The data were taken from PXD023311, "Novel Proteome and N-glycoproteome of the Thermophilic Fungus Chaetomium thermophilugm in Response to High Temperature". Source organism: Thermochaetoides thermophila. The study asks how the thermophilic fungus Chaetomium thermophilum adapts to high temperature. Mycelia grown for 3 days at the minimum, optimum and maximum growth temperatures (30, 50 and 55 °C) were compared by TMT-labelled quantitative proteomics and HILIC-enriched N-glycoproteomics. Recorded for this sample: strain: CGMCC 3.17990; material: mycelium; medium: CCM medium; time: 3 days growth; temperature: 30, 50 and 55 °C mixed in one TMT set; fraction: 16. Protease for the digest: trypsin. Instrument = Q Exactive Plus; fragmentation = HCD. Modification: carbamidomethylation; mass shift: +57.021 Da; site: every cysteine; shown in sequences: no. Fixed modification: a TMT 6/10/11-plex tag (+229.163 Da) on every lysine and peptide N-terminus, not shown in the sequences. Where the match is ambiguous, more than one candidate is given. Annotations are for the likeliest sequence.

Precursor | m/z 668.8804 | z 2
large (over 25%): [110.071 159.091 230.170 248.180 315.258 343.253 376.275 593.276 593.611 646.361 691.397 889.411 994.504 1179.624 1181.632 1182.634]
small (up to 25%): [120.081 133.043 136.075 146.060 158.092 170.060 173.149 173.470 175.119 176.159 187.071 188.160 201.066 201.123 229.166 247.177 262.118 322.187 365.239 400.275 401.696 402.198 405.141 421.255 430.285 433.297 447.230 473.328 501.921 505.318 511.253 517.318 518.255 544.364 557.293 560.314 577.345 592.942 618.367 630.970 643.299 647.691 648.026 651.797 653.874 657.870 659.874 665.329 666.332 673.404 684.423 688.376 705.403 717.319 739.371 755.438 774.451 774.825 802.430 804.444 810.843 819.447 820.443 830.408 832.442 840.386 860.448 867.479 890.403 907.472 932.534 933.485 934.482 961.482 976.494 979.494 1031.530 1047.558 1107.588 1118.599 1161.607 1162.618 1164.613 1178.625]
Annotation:
376.275: y1
505.318: y2
691.397: y3
820.443: y4
907.472: y5
994.504: y6
343.253: b1
430.285: b2
517.318: b3
646.361: b4
832.442: b5
961.482: b6
802.430: y4-H2O
976.494: y6-H2O
315.258: a1
618.367: a4
804.444: a5
933.485: a6
659.874: prec-H2O²⁺
159.091: Imm-W
230.170: tag ion
Match: ISSEWEK [0.99]
Modified residues: only the fixed ones
Formula: C55[13C]8H99N11[15N]2O18
Theoretical neutral mass: 1335.7440 Da
Precursor error: +1.7 ppm
Matched intensity: 35%
Protein match: Importin N-terminal domain-containing protein (CTHT_0048410, G0SB02)
Protein positions: 967-973